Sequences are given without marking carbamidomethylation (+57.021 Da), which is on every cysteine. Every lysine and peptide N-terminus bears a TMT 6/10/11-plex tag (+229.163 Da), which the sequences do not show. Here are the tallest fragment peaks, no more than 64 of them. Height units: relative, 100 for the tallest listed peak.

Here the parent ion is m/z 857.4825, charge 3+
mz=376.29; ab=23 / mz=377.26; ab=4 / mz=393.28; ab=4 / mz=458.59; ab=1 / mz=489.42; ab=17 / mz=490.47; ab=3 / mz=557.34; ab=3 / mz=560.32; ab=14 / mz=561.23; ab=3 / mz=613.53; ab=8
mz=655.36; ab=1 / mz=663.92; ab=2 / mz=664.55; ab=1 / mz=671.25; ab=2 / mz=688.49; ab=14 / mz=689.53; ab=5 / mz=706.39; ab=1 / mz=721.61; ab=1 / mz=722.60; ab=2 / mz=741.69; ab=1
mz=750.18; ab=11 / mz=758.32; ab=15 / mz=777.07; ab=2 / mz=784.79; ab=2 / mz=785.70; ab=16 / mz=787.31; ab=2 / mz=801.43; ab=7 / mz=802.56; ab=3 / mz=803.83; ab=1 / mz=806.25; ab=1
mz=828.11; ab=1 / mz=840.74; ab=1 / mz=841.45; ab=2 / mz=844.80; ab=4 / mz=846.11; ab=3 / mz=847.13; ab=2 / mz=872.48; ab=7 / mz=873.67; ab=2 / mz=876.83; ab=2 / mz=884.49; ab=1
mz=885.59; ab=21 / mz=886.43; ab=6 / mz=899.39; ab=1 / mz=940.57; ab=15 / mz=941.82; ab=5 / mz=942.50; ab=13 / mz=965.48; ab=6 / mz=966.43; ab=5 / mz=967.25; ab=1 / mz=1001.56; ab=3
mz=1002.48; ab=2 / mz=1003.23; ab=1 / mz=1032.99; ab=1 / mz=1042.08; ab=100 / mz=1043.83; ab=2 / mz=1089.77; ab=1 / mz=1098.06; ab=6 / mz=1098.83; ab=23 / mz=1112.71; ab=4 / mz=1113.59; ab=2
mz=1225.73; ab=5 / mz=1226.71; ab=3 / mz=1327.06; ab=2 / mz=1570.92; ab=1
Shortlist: {"YPAGSFIFLTDGAEALQALK": "99%"}
PTMs: only the fixed ones; Molecular formula: C115[13C]8H190N24[15N]2O33; Theoretical neutral mass: 2569.4198 Da; Mass error: +2.3 ppm; Bonds covered: 11 of 19; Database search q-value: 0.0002; Protein's organism: Paratrimastix pyriformis; Observed mass: 2569.426 Da; Residues whose order the peaks leave open: P2-I7, F8-L9, T10-G12
Peak assignments: 376.29: y1, 489.42: y2, 560.32: y3, 688.49: y4, 801.43: y5, 872.48: y6, 1001.56: y7, 393.28: b1, 965.48: b7, 1225.73: b9, 750.18: b12²⁺, 785.70: b13²⁺, 885.59: b15²⁺, 1098.06: b19²⁺, 377.26: y1 13C, 689.53: y4 13C, 802.56: y5 13C, 873.67: y6 13C

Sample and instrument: organism=Paratrimastix pyriformis. Sample conditions: material: cells; tmt channels: differential centrifugation subcellular fractions (LOPIT). The proteins had been digested by trypsin. These are CID spectra acquired on Orbitrap Fusion. The fragment scans are low resolution (about ±0.5 m/z).